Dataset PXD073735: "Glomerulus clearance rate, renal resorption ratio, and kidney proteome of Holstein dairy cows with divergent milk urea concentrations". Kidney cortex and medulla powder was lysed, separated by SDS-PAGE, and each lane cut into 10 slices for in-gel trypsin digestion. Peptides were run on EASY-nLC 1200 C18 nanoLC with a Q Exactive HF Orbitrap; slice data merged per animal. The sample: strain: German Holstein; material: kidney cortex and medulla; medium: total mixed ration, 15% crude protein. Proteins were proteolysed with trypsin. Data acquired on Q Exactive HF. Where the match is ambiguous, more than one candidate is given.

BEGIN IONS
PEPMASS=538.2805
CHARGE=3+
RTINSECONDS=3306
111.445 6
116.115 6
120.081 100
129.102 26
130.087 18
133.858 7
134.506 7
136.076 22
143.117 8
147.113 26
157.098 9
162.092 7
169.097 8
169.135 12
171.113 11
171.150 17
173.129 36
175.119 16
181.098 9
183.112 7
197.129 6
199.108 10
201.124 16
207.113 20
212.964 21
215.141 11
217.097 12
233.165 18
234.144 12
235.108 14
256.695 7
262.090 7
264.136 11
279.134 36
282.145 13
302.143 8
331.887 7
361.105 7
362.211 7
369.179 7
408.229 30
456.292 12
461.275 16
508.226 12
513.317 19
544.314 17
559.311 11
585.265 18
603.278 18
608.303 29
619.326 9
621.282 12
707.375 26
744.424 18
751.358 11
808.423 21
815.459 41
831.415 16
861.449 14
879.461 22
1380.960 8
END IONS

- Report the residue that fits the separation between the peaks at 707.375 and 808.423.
  Here the gap is 101.048, a match for threonine (T) with its residue mass of 101.048.

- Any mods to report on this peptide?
  Yes, record oxidation on M11.

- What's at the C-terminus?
  It is lysine (K).

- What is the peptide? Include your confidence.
    FSSPTTIATVM[Oxidation]NLSK | secure

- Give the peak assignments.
  imm(F) at 120.081, y8-CH4SO+ at 815.459, y5+ at 608.303, y1+ at 147.113, y6+ at 707.375, y1-H2O+ at 129.102, y8+ at 879.461, y7+ at 808.423, a2+ at 207.113, b6-H2O+ at 603.278, y7-CH4SO+ at 744.424, y1-NH3+ at 130.087, y4+ at 461.275, b2+ at 235.108, y8-H2O+ at 861.449, b2-H2O+ at 217.097, y2+ at 234.144, b6+ at 621.282

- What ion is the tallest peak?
  The signal at m/z 120.081 is annotated imm(F): the immonium ion of phenylalanine.